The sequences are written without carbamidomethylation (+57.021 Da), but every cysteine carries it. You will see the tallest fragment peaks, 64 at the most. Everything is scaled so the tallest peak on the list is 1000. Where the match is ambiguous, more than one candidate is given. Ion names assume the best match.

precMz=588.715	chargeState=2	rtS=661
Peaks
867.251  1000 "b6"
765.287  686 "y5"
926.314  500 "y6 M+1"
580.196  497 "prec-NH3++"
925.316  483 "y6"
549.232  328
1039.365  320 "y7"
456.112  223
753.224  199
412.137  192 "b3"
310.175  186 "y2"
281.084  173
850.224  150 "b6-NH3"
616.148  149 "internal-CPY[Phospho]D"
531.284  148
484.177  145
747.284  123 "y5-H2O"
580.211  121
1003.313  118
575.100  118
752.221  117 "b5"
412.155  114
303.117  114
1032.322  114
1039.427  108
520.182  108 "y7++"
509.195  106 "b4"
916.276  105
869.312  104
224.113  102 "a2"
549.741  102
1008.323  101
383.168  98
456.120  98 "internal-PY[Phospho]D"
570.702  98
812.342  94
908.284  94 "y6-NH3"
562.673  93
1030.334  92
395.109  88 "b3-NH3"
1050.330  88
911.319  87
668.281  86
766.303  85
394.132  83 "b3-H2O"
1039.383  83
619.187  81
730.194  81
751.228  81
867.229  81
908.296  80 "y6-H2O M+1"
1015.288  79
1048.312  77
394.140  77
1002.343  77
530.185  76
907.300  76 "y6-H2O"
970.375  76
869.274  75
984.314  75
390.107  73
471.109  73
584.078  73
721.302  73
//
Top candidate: HNCPY[Phospho]DYK (confidence 99%)
Molecular formula: C48H66N13O18PS; Monoisotopic mass: 1175.4107 Da; Share of listed intensity explained: 53%; Bond coverage: 6 of 7; Protein match: AN1-type zinc finger protein 5 (ZFAND5, O76080); Residues: 184-191; Species: Homo sapiens; Measured neutral mass: 1175.415 Da; Order not shown by the fragments: Y7-K8

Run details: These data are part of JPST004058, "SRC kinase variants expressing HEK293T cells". The sample originates from Homo sapiens. Sample details: strain: HEK293T; material: cell lysate; extract: TiO2 phosphopeptide enrichment. For digestion, trypsin was used.